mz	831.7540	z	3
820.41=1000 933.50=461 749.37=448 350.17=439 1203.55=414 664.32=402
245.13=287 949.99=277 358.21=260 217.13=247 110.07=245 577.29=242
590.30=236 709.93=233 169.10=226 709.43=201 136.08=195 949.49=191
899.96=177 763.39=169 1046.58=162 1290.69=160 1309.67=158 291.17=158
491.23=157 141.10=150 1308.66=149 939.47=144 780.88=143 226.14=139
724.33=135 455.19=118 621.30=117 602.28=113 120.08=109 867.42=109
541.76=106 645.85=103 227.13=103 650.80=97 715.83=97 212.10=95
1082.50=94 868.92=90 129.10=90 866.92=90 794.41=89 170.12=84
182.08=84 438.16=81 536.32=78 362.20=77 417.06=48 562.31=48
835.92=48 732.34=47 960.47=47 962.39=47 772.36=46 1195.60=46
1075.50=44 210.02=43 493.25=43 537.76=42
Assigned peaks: y3 at 291.17, y4 at 362.20, y7 at 577.29, y8 at 664.32, y9 at 763.39, y10 at 820.41, y11 at 933.50, y12 at 1046.58, y14 at 1290.69, y14(2+) at 645.85, b4 at 493.25, b5 at 621.30, b6 at 749.37, b8 at 960.47, b10(2+) at 537.76, b11 at 1203.55, b11(2+) at 602.28, b12(2+) at 650.80, b13(2+) at 724.33, b14(2+) at 780.88, y1-H2O at 129.10, b6-NH3 at 732.34, b13-NH3(2+) at 715.83, b14-NH3(2+) at 772.36, b18-H2O(2+) at 949.99, PN internal at 212.10, PF-CO internal at 217.13, PF internal at 245.13, PFL internal at 358.21, PNGGE internal at 455.19, HQQP internal at 491.23, immonium H at 110.07, immonium F at 120.08
Peptide candidates:
* LQNHQQPNGGEPFLIGVSGGTASGK, confident
Precursor error: -0.3 ppm | Bond coverage: 15 of 24 | Taxon: Homo sapiens | Neutral mass: 2492.240 Da | Order taken from the database: L1-H4, P7-N8, G19-T21, S23-K25

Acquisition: Source organism: Homo sapiens. The sample: material: cultured cells; method: SILAC triplex (light, medium, heavy), Q Exactive HCD DDA; mixed cell types: embryonic stem cells, embryonic stem cell-derived MSC, bone marrow-derived MSC; extract: chromatin-bound protein fraction; fraction: 8. MS2 fragmentation method: HCD.